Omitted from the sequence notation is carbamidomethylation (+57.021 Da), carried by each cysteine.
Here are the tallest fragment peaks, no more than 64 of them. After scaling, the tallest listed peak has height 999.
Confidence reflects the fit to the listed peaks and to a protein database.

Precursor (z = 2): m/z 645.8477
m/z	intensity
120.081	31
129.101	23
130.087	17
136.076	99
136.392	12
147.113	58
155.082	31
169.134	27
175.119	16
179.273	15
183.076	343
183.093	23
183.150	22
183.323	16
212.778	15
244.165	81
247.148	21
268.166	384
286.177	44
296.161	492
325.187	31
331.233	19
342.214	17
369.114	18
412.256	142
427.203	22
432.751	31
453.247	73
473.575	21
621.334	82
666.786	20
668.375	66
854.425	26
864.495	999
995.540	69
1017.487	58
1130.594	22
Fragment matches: [(147.113, "y1"), (244.165, "y2"), (412.256, "y4"), (668.375, "y6"), (864.495, "y8"), (432.751, "y8++"), (995.540, "y9"), (183.076, "b2"), (296.161, "b3"), (427.203, "b4"), (129.101, "y1-H2O"), (130.087, "y1-NH3"), (155.082, "a2"), (268.166, "a3"), (325.187, "int. PVQ"), (453.247, "int. PVQQ"), (621.334, "int. PVQQPA")]
Likeliest peptide: (fo)-GPLMPVQQPAPK
Posterior probability: 85%
Monoisotopic mass: 1289.6802 Da; Precursor error: +0.5 ppm; Bond coverage: 7 of 11

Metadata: Species listed for the study: Spodoptera frugiperda and Trichoplusia ni. Experimental condition: strain: High Five; material: cells; extract: tryptic peptides, high pH reversed-phase prefractionated; method: MaxQuant Andromeda peak list, HCD FTMS. The digesting enzyme was trypsin. Charge deconvolution was applied to those fragments whose charge was readable.